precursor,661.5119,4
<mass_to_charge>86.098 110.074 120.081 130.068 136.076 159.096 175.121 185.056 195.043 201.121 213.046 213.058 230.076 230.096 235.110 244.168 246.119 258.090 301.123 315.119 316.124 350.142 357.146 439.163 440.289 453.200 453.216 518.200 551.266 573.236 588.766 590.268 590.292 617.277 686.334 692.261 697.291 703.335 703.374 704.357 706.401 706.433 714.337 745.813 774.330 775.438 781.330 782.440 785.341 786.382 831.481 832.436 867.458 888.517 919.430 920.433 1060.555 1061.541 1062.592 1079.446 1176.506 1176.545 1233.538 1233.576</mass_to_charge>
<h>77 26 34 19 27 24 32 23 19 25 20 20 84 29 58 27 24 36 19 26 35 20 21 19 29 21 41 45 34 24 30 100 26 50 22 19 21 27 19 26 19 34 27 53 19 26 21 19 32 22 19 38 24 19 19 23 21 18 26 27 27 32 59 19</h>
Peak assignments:
y4 590.27
b2 230.08
immonium L/I 86.10
y10 1233.54
y12²⁺ 745.81
y10²⁺ 617.28
y3 453.22
int. PC(+57.02) 258.09
immonium F 120.08
y1 175.12
y9²⁺ 588.77
int. PC(+57.02)-CO 230.10
y8 1079.45
y9 1176.51
immonium Y 136.08
immonium H 110.07
y4-NH3 573.24
y7 M+1 920.43
y5-NH3 686.33
y11²⁺ 697.29
b5 692.26
y7 919.43
y13²⁺ 774.33
Shortlist:
#1 DNFWEMGDTGPC(+57.02)GPC(+57.02)SEIHYDR 0.99
Modifications: carbamidomethylation on C12 and carbamidomethylation on C15; Chemical formula: C111H155N31O39S3; Theoretical neutral mass: 2642.0261 Da; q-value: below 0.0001; Observed mass: 2642.018 Da; Residues whose order the peaks leave open: D1-N2, F3-E5, M6-T9, S16-I18, Y20-D21

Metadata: Material from Homo sapiens was analysed. Sample conditions: material: induced pluripotent stem cells; strain: 32R1-P32. Protease used: trypsin. Instrument for these spectra: TripleTOF 5600.